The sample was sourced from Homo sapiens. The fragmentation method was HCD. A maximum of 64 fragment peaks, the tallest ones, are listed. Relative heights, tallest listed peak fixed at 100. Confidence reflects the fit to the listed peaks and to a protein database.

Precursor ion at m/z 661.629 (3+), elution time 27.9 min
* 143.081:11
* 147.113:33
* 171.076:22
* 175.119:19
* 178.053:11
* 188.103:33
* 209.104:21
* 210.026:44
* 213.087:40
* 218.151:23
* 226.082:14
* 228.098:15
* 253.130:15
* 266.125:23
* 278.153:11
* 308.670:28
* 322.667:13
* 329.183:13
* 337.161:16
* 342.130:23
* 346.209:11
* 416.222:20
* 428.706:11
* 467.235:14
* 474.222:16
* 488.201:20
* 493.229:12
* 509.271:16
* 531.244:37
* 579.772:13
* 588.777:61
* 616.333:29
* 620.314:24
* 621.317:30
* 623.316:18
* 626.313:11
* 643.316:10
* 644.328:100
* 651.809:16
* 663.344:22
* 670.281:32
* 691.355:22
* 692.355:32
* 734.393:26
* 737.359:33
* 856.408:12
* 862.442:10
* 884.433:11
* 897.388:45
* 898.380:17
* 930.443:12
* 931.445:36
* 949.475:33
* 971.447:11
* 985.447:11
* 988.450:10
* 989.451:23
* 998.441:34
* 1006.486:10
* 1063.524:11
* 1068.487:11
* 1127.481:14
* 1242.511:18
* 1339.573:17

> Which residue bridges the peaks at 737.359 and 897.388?
Difference 160.029, in line with cysteine (C) with carbamidomethylation (residue mass 160.031).

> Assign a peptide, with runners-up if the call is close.
AHQHGIPDETC[+57.0215]NNYQAK (prob. 99%)

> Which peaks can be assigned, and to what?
[(147.113, "y1 +K"), (218.151, "y2 +A"), (346.209, "y3 +Q"), (509.271, "y4 +Y"), (623.316, "y5 +N"), (737.359, "y6 +N"), (897.388, "y7 +C[+57.0215]"), (998.441, "y8 +T"), (1127.481, "y9 +E"), (1242.511, "y10 +D"), (1339.573, "y11 +P"), (670.281, "y11++"), (209.104, "b2 +AH"), (337.161, "b3 +Q"), (474.222, "b4 +H"), (531.244, "b5 +G"), (266.125, "b5++"), (644.328, "b6 +I"), (322.667, "b6++"), (856.408, "b8 +PD"), (428.706, "b8++"), (985.447, "b9 +E"), (493.229, "b9++"), (329.183, "y3-NH3"), (626.313, "b6-H2O"), (1068.487, "b10-H2O"), (616.333, "a6"), (213.087, "internal-PD"), (342.130, "internal-PDE")]

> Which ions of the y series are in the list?
y1, y2, y3, y4, y5, y6, y7, y8, y9, y10 and y11.

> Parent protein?
Cathepsin Z (CTSZ, Q9UBR2), residues 144 to 160.

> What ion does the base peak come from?
The peak at m/z 644.328 comes from b6, that is, the first 6 residues (AHQHGI), charge 1+.

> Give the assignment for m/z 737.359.
Peak at m/z 737.359, assigned y6: the last 6 residues (NNYQAK), charge 1+.